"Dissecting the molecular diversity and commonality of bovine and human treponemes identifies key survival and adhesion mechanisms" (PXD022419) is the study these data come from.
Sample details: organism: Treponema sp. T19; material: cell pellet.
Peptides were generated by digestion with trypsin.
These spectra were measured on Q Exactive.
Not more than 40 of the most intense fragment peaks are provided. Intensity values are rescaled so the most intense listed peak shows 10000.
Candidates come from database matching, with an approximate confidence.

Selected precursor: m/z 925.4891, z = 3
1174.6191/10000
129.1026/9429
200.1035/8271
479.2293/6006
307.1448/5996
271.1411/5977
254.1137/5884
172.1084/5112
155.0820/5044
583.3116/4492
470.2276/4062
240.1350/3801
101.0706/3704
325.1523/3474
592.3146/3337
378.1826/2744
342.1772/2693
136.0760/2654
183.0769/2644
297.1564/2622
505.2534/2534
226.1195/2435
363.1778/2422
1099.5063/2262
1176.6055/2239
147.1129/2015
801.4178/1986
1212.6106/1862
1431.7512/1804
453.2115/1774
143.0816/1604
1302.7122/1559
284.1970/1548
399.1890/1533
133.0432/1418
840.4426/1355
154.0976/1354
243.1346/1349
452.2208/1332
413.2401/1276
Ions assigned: y1 at 147.1129 | y2 at 307.1448 | y3 at 378.1826 | y4 at 479.2293 | y5 at 592.3146 | y11 at 1174.6191 | y12 at 1302.7122 | y13 at 1431.7512 | b2 at 200.1035 | b3 at 271.1411 | b4 at 342.1772 | y1-H2O at 129.1026 | b2-NH3 at 183.0769 | b3-NH3 at 254.1137 | b4-NH3 at 325.1523 | b5-H2O at 452.2208 | b5-NH3 at 453.2115 | b12-H2O at 1212.6106 | b16-H2O^2 at 840.4426 | a1 at 101.0706 | a2 at 172.1084 | int AA at 143.0816 | int EL at 243.1346 | int LGL at 284.1970 | int PTAE at 399.1890 | int ELGL at 413.2401 | int PTAEA at 470.2276 | int PTAEAI at 583.3116 | C(cam) immonium at 133.0432 | Y immonium at 136.0760
Plausible peptides:
1. QAAAQANYELGLLEKPTAEAIITAC(+57.02)K (prob. 0.90)
Precursor mass error: +4.8 ppm
Bonds covered: 11 of 25